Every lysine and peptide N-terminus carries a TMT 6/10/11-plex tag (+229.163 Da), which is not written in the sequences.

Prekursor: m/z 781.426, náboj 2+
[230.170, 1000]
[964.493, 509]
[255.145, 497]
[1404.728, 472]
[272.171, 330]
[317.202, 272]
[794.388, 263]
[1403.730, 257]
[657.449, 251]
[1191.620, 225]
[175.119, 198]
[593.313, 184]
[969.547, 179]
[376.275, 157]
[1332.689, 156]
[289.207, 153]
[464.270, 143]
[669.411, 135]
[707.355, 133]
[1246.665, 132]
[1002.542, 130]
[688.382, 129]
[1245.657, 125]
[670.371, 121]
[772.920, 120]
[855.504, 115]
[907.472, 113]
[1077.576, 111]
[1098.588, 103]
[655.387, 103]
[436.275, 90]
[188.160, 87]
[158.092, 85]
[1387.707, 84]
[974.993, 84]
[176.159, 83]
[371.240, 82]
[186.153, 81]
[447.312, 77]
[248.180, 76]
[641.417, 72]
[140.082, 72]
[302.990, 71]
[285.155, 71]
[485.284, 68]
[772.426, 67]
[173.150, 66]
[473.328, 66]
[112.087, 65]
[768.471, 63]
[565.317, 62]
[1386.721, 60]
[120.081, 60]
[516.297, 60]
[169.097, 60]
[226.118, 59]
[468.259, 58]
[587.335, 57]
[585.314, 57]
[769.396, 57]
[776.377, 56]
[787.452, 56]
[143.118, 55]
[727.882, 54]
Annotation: 175.119 = y1 +R; 272.171 = y2 +P; 371.240 = y3 +V; 485.284 = y4 +N; 655.387 = y6 +GI; 768.471 = y7 +L; 855.504 = y8 +S; 969.547 = y9 +N; 1098.588 = y10 +E; 1245.657 = y11 +F; 317.202 = b1 +S; 464.270 = b2 +F; 593.313 = b3 +E; 707.355 = b4 +N; 794.388 = b5 +S; 907.472 = b6 +L; 964.493 = b7 +G; 1077.576 = b8 +I; 1191.620 = b9 +N; 158.092 = y1-NH3; 255.145 = y2-NH3; 468.259 = y4-NH3; 776.377 = b5-H2O; 289.207 = a1; 436.275 = a2; 565.317 = a3; 772.426 = parent-H2O 2+; 772.920 = parent-NH3 2+; 285.155 = int GIN; 112.087 = imm(R-NH3); 120.081 = imm(F); 230.170 = whole tag; 1246.665 = y11 isotope
Plausible peptides:
1. SFENSLGINVPR (confidence 0.99)
Modified residues: only the fixed ones | Theoretical neutral mass: 1560.8463 Da | Explained intensity: 64% | Backbone bonds with an ion: 11 of 11 | Observed mass: 1560.837 Da

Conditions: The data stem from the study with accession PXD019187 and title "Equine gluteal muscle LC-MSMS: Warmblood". The biological source of the sample is Equus caballus. Experimental condition: strain: Warmblood; material: gluteus medius muscle; mixed groups: myofibrillar myopathy and control horses in one TMT10 set; extract: RIPA buffer protein extract, tryptic peptides. Enzymatic digestion was performed using trypsin. Instrument used: Q Exactive HF.